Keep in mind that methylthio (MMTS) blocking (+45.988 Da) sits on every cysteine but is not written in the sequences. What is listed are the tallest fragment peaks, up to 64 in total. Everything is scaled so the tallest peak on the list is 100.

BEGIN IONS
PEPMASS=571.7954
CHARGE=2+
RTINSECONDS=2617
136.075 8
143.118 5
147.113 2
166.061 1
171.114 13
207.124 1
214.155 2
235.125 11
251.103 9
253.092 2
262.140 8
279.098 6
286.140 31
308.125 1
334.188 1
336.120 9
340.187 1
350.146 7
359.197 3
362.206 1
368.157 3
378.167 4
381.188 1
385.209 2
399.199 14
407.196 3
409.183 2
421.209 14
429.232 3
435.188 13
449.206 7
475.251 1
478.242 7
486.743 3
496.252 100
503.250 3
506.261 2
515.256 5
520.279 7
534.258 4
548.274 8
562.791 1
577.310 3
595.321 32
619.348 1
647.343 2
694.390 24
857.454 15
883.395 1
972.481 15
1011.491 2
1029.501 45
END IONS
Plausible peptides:
  IGDYVVPHDK 99%
Mods: none
Elemental formula: C52H79N13O16
Protein: Transthyretin-like family protein (HPBE_LOCUS9296, A0A183FP04)
Protein positions: 99-108
Protein's organism: Heligmosomoides polygyrus
Ion assignments: 136.075 [Y immonium], 143.118 [a2], 147.113 [y1], 171.114 [b2], 251.103 [int(DY-CO)], 253.092 [int(HD)], 262.140 [y2], 279.098 [int(DY)], 286.140 [b3], 334.188 [int(VPH)], 336.120 [int(GDY)], 350.146 [int(PHD)], 362.206 [int(YVV)], 378.167 [int(DYV)], 381.188 [y3-H2O], 399.199 [y3], 421.209 [a4], 429.232 [y7^2+], 435.188 [int(GDYV)], 449.206 [b4], 478.242 [y4-H2O], 486.743 [y8^2+], 496.252 [y4], 515.256 [y9^2+], 520.279 [a5], 548.274 [b5], 562.791 [precursor-H2O^2+], 577.310 [y5-H2O], 595.321 [y5], 619.348 [a6], 647.343 [b6], 694.390 [y6], 857.454 [y7], 972.481 [y8], 1011.491 [y9-H2O], 1029.501 [y9]

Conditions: The material is from Heligmosomoides polygyrus bakeri. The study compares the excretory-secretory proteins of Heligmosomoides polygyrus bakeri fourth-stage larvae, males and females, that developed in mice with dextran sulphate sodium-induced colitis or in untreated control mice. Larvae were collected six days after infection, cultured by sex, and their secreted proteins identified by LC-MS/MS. Sample conditions: material: excretory-secretory products; time: L4 stage (6 days post infection). For digestion, trypsin was used. The data come from LTQ Orbitrap Elite.